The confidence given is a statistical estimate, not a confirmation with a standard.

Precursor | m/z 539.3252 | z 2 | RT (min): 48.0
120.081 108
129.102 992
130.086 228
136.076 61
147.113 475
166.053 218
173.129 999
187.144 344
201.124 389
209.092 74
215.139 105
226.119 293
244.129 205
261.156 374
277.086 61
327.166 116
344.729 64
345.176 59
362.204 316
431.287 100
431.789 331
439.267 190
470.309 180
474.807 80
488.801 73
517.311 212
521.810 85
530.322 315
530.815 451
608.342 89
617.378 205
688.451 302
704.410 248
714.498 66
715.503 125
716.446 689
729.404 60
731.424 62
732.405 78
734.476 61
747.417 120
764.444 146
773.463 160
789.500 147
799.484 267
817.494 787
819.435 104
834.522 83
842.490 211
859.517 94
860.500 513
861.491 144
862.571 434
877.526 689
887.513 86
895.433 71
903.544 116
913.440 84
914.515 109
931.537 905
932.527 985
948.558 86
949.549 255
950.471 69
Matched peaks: 147.113 y1 +K | 261.156 y2 +N | 362.204 y3 +T | 608.342 y5 +FV | 764.444 y6 +R | 877.526 y7 +I | 439.267 y7^2 | 488.801 y8^2 +V | 201.124 b2 +TV | 470.309 b4 +IR | 617.378 b5 +F | 716.446 b6 +V | 817.494 b7 +T | 931.537 b8 +N | 129.102 y1-H2O | 130.086 y1-NH3 | 244.129 y2-NH3 | 345.176 y3-NH3 | 747.417 y6-NH3 | 859.517 y7-H2O | 860.500 y7-NH3 | 799.484 b7-H2O | 914.515 b8-NH3 | 173.129 a2 | 688.451 a6 | 789.500 a7 | 903.544 a8 | 530.322 p-H2O^2 | 530.815 p-NH3^2 | 120.081 immonium F
Call: TVIRFVTNK
Confidence: 99%
Modified residues: none | Theoretical neutral mass: 1076.6342 Da | Matched intensity: 65% | Bond coverage: 8 of 8 | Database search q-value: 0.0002 | Protein's organism: Homo sapiens | Neutral mass: 1076.636 Da | Order not shown by the fragments: none

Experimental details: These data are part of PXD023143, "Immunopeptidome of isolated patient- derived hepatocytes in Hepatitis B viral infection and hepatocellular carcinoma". Taxon: Homo sapiens. Conditions of this sample: extract: HLA-I bound peptides (immunoprecipitation). The peptides were measured without protease digestion. Which instrument and fragmentation? Orbitrap Fusion Lumos and HCD.